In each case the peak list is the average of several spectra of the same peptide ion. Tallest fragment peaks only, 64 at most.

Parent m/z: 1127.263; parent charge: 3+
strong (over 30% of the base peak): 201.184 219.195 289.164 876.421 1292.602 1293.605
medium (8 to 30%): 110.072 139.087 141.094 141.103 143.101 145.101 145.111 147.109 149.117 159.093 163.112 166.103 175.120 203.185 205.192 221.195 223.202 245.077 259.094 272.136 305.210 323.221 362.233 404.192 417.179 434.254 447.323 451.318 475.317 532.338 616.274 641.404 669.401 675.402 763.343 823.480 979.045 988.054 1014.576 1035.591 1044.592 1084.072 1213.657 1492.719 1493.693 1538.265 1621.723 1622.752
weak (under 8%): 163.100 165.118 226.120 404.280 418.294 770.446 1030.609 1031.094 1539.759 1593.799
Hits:
  (itraq8)-GLGHTGGTLDK(itraq8)LESIPGFDIFPDDNR (almost certain)
Intensity explained: 55%; Backbone bonds with an ion: 17 of 25; From protein: Thymidine phosphorylase (deoA, P07650); Location: 116-141; Residues whose order the peaks leave open: G6-D10, P16-D19, P22-D23
Assigned peaks:
  110.072 immonium H
  175.120 y_1
  272.136 y_2-NH3
  289.164 y_2
  305.210 cleaved tag
  362.233 b_1
  404.192 y_3
  417.179 internal PGFD
  447.323 a_2
  475.317 b_2
  532.338 b_3
  616.274 y_5
  641.404 a_4
  669.401 b_4
  763.343 y_6
  770.446 b_5
  823.480 b_11(2+)
  876.421 y_7
  979.045 b_14-H2O(2+)
  988.054 b_14(2+)
  1035.591 b_15-H2O(2+)
  1044.592 b_15(2+)
  1084.072 y_16(2+)
  1213.657 b_10
  1292.602 y_11
  1293.605 y_11 isotope
  1492.719 y_13
  1621.723 y_14
  1622.752 y_14 isotope

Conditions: Source organism: Escherichia coli. Fragmentation used: HCD.